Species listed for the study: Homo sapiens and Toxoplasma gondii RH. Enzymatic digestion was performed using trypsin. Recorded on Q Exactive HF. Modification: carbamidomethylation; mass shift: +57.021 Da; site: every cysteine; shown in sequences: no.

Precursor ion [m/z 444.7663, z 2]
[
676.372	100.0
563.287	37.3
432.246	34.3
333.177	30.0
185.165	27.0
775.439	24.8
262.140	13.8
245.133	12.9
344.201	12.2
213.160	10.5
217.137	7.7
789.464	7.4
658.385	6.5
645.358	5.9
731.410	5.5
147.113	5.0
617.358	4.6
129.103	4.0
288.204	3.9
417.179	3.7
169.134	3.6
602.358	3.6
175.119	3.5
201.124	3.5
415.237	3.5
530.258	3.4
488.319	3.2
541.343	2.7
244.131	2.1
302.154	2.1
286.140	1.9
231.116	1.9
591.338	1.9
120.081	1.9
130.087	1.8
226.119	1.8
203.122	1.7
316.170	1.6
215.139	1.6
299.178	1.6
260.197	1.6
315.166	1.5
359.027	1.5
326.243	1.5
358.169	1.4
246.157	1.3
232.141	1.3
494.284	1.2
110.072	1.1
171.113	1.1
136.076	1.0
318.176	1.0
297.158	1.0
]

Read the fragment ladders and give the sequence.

Precursor (2+) at m/z 444.7663: neutral mass 887.518 Da.

y series, read from the C-terminus, beginning at water plus a proton (19.018):
y1 147.113: +128.095 = K
y2 262.140: +115.027 = D
y3 333.177: +71.037 = A
y4 432.246: +99.069 = V
y5 563.287: +131.041 = M
y6 676.372: +113.085 = L/I
y7 775.439: +99.067 = V
The whole peptide (MH+) lies 113.09 above the last y ion, matching L/I

Stepping through the b ions from the N-terminus, beginning from a proton (1.007):
b2 213.160: +212.153 = maybe L/I + V; order not shown
b3 326.243: +113.083 = L/I

The spectrum is assigned to LVLMVADK, calculated mass 887.515 Da. Telling L from I takes more than these masses.

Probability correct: 0.99
Labelled peaks:
- y6, 676.37
- y5, 563.29
- y4, 432.25
- y3, 333.18
- a2, 185.17
- y7, 775.44
- y2, 262.14
- internal-LM, 245.13
- internal-VLM, 344.20
- b2, 213.16
- internal-LM-CO, 217.14
- y1, 147.11
- y1-H2O, 129.10
- internal-MVAD, 417.18
- internal-LMVA, 415.24
- y2-H2O, 244.13
- internal-MVA, 302.15
- internal-VAD, 286.14
- internal-MV, 231.12
- y1-NH3, 130.09
- internal-MV-CO, 203.12
- y3-H2O, 315.17
- b3, 326.24
- internal-VA, 171.11